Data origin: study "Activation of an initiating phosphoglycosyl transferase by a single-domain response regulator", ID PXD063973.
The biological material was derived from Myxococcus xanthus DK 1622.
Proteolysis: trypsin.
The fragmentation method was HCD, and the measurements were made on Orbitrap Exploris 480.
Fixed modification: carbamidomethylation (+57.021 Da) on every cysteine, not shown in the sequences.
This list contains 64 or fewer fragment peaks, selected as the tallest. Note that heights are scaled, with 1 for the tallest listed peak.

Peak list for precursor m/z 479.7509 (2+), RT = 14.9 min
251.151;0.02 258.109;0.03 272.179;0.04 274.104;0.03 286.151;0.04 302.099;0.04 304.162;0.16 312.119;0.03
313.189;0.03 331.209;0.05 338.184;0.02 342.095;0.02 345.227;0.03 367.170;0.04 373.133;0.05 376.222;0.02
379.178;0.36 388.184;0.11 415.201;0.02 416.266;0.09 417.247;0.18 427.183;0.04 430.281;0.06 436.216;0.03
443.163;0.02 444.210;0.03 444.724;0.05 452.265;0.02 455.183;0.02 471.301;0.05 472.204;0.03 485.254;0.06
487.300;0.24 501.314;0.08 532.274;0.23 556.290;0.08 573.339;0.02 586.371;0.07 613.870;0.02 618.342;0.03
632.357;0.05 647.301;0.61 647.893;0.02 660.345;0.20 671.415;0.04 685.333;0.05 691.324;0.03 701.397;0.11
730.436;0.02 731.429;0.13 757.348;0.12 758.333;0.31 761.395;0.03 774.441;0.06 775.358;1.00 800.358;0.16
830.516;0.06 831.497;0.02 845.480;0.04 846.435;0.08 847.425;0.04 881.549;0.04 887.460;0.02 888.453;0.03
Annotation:
  345.227 y3
  416.266 y4
  487.300 y5
  586.371 y6
  701.397 y7
  887.460 y9
  258.109 b3
  373.133 b4
  472.204 b5
  444.210 a5
Candidate sequences:
1. AGEDVAALGR: 90%
Molecular formula: C39H67N13O15
Theoretical neutral mass: 957.4880 Da
Mass error: -0.7 ppm
Bond coverage: 6 of 9
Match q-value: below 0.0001
From protein: Chaperone protein DnaK (MXAN_3016, Q1D7Z8)
Order not shown by the fragments: G2-E3, L8-R10